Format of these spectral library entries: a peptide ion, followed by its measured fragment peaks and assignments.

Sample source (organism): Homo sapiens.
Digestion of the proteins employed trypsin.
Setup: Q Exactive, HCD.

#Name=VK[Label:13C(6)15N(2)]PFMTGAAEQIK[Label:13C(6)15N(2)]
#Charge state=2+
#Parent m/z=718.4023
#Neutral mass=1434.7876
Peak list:
[137.12]=999 <y1-H2O>
[1200.62]=387 <y11>
[245.13]=293
[136.08]=285
[600.81]=269 <y11 2+>
[532.32]=265
[956.50]=259 <y9>
[217.13]=249
[826.46]=205
[825.46]=192 <y8>
[724.41]=158 <y7>
[957.49]=119
[236.18]=111 <b2>
[391.16]=108
[1017.58]=98
[1103.54]=95
[110.07]=93
[175.12]=84
[960.54]=80
[668.86]=77 <y12 2+>
[709.86]=74
[315.20]=72
[143.12]=70
[590.82]=67
[596.35]=66 <y5>
[623.36]=65
[376.17]=64 <int(PFM)>
[419.16]=64
[667.38]=64 <y6>
[521.99]=64
[576.30]=63
[1104.56]=63
[1014.54]=63
[591.80]=59 <y11-H2O 2+>
[913.48]=59
[775.50]=58
[204.09]=57
[576.80]=56
[529.38]=55
[1469.05]=55
[396.27]=54 <y3>
[525.31]=54 <y4>
[696.35]=52
[193.10]=52
[1071.53]=51
[120.08]=49 <imm(F)>
[1000.51]=49
[476.17]=47
[147.11]=47
[288.03]=45
[155.13]=43 <y1>
[150.23]=42
[359.39]=42
[137.11]=41
[107.97]=41
[194.63]=40
[217.12]=38
$$$$
Confidence in the match: confident, 99%